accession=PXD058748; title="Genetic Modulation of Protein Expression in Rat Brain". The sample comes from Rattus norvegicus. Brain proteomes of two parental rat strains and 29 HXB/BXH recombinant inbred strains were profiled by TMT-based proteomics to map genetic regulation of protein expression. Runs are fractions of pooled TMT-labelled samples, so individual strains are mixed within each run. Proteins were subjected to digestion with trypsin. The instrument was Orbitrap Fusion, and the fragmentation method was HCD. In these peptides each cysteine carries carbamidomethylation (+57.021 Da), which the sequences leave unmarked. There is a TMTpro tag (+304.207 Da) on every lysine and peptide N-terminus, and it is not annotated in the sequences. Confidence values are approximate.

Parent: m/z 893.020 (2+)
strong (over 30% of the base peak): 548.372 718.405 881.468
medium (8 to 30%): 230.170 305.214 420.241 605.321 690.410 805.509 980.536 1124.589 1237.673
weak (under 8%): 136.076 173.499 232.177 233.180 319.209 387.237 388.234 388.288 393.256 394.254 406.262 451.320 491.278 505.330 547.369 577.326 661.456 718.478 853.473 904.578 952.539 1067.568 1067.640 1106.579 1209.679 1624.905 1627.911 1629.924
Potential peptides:
#1 DANLYVSGLPK (99%)
Modified residues: only the fixed ones; Share of listed intensity explained: 86%; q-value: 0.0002; Residues whose order the peaks leave open: none
What each peak is:
136.08,imm(Y)
305.21,tag ion
394.25,y5-H2O^2+
420.24,b1
451.32,y1
491.28,b2
548.37,y2
577.33,a3
605.32,b3
661.46,y3
690.41,a4
718.41,b4
718.48,y4
805.51,y5
853.47,a5
881.47,b5
904.58,y6
952.54,a6
980.54,b6
1067.57,b7
1067.64,y7
1106.58,b8-H2O
1124.59,b8
1209.68,a9
1237.67,b9